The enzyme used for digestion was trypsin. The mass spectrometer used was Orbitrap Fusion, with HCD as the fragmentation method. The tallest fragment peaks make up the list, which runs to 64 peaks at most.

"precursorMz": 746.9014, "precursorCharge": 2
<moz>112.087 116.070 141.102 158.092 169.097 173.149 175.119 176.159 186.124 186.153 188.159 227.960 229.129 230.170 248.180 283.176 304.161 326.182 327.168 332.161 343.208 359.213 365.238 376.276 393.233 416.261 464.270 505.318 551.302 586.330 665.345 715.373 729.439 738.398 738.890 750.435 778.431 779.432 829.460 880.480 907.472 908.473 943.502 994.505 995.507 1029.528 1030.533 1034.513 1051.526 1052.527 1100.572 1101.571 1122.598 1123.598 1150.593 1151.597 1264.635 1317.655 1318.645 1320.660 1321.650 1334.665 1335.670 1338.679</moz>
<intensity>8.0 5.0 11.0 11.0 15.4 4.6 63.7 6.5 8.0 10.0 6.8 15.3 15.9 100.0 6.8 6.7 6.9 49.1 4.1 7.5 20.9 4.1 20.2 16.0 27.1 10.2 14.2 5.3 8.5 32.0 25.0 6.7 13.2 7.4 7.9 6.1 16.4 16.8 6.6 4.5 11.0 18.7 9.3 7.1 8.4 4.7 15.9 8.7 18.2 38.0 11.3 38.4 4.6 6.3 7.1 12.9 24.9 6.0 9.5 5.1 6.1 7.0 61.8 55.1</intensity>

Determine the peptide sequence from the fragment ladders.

Precursor neutral mass is 1491.788 Da (m/z 746.9014, charge state 2+).

In the y series, reading runs from the C-terminus and begins at water plus a proton (19.018):
y1 175.119: +156.101 = R
y3 343.208: +168.089 = a gap, perhaps A + P
y(n) 586.330: +243.122 = a gap, perhaps R + S
y(n) 715.373: +129.043 = E
y(n) 1029.528: +314.155 = a gap, perhaps Q + W
y(n) 1100.572: +71.044 = A
Difference between MH+ and the last y ion: 392.22 = Y with the terminal +229.16

b ladder, read from the N-terminal end, beginning with a proton (1.007):
b1 393.233: +392.226 = Y with the terminal +229.16
b2 464.270: +71.037 = A
b3 551.302: +87.032 = S
b4 665.345: +114.043 = N
b5 778.431: +113.086 = L/I
b6 907.472: +129.041 = E
b7 994.505: +87.033 = S
b8 1051.526: +57.021 = G
b9 1150.593: +99.067 = V
From the last b ion to the whole peptide (MH+, less water): 324.19 = an unassigned stretch

Sequence with mass gaps: (+229.16)-YASNLESGV[gap 168.089]R. L is written for L/I.

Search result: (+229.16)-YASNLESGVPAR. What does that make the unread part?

168.089: PA, 168.090 by calculation
Total: 1491.788 Da calculated, 1491.788 Da from the precursor.

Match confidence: secure
Annotated peaks: {"imm R-NH3": 112.087, "y1-NH3": 158.092, "y1": 175.119, "y2-NH3": 229.129, "tag ion": 230.170, "y3-NH3": 326.182, "y3": 343.208, "a1": 365.238, "b1": 393.233, "b2": 464.270, "b3": 551.302, "y6": 586.330, "b4": 665.345, "y7": 715.373, "a5": 750.435, "b5": 778.431, "b6": 907.472, "b7": 994.505, "b7 iso1": 995.507, "y10": 1029.528, "b8": 1051.526, "y11": 1100.572, "a9": 1122.598, "a9 iso1": 1123.598, "b9": 1150.593}